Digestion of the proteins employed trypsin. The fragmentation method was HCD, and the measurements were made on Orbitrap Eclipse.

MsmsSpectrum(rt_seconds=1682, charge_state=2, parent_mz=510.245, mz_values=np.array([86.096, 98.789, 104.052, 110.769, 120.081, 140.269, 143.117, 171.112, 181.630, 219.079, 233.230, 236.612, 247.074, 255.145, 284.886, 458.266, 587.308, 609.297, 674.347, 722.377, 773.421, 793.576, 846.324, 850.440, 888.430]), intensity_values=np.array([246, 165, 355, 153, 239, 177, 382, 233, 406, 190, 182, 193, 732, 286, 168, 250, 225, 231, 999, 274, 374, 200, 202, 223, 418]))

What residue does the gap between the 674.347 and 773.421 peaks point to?
The observed gap, 99.074, agrees with the residue mass of valine (V), 99.068.

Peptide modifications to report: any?
No, nothing to report.

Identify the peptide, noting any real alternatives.
MDVSESVPR
Confidence: firm, 99%

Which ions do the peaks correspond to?
- 674.347: y6
- 247.074: b2
- 888.430: y8
- 773.421: y7
- 104.052: imm M
- 255.145: y2-NH3
- 458.266: y4
- 587.308: y5
- 219.079: a2

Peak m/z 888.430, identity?
m/z 888.430 corresponds to y8, i.e. the last 8 residues (DVSESVPR), charge 1+.